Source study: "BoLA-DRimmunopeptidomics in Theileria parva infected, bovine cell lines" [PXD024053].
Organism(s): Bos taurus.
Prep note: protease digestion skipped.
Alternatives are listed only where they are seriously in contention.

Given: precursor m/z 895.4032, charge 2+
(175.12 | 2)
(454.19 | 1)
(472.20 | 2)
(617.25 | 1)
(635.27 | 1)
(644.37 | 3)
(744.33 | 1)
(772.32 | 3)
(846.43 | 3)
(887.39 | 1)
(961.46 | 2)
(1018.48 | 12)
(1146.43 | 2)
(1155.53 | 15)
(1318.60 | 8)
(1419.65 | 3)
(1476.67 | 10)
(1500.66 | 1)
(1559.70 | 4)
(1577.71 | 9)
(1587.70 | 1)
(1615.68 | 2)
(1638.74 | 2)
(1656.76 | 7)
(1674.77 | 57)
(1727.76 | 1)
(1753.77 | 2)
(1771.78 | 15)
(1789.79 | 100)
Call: DPTGTYHGDSDLQLDR
Conf.: almost certain
Elemental formula: C74H112N22O30; Mass error: +0.2 ppm; Intensity explained: 91%; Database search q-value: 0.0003; Protein: Tubulin beta-5 chain (TUBB5, Q2KJD0); Residues: 31-46; Taxon: Bos taurus; Precursor neutral mass: 1788.792 Da
Identified fragments:
| m/z | ion |
|---|---|
| 175.12 | y1 |
| 454.19 | b5-H2O |
| 472.20 | b5 |
| 617.25 | b6-H2O |
| 635.27 | b6 |
| 644.37 | y5 |
| 744.33 | a7 |
| 772.32 | b7 |
| 846.43 | y7 |
| 961.46 | y8 |
| 1018.48 | y9 |
| 1146.43 | b11 |
| 1155.53 | y10 |
| 1318.60 | y11 |
| 1419.65 | y12 |
| 1476.67 | y13 |
| 1500.66 | b14 |
| 1559.70 | y14-H2O |
| 1577.71 | y14 |
| 1615.68 | b15 |
| 1656.76 | y15-H2O |
| 1674.77 | y15 |
| 1789.79 | parent |